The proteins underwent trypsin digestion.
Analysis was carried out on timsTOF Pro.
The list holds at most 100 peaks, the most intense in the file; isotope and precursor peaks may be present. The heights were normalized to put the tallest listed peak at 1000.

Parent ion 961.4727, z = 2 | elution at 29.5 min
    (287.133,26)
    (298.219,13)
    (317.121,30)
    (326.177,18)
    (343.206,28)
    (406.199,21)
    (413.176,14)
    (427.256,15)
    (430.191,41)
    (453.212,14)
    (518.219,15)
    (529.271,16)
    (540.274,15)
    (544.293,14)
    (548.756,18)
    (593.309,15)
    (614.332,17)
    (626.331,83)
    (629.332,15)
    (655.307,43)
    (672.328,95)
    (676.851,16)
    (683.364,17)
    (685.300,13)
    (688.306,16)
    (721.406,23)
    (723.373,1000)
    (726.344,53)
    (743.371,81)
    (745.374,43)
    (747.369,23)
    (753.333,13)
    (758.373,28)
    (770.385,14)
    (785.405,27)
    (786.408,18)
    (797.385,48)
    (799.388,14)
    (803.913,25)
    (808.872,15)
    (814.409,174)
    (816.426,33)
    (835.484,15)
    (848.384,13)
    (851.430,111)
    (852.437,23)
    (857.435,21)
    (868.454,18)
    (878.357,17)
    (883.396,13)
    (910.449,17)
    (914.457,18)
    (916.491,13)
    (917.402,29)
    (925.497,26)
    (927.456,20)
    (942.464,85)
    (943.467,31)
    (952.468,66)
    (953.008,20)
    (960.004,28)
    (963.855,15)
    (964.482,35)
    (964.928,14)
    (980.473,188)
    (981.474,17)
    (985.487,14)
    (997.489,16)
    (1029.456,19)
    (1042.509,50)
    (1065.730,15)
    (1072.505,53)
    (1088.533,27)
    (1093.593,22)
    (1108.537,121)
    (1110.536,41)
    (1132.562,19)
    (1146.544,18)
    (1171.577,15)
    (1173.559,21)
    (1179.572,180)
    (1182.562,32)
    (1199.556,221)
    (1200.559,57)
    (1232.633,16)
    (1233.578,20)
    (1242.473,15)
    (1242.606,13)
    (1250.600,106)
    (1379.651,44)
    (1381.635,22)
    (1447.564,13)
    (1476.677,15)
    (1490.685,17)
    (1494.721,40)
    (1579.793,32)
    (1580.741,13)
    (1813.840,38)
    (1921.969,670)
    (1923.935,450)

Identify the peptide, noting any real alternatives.
NMALLEAAQEQPPADPAR, 99%

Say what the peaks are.
b3 at 317.121; y3-NH3 at 326.177; y3 at 343.206; b4-NH3 at 413.176; y5 at 529.271; y6 at 626.331; b6-NH3 at 655.307; b6 at 672.328; y7 at 723.373; b7-NH3 at 726.344; b7 at 743.371; a8 at 786.408; b8-NH3 at 797.385; b8 at 814.409; y8 at 851.430; y8 M+1 at 852.437; b9 at 942.464; b9 M+1 at 943.467; prec-H2O^2+ at 952.468; y9 at 980.473; y9 M+1 at 981.474; y10 at 1108.537; a11 at 1171.577; y11 at 1179.572; b11 at 1199.556; b11 M+1 at 1200.559; y12-NH3 at 1233.578; y12 at 1250.600; y13 at 1379.651

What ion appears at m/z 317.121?
The signal at m/z 317.121 corresponds to b3, namely the first 3 residues (NMA), charge 1+.

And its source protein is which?
Uncharacterized protein (PDIGIT_LOCUS1575, A0A9W4U549), residues 323 to 340.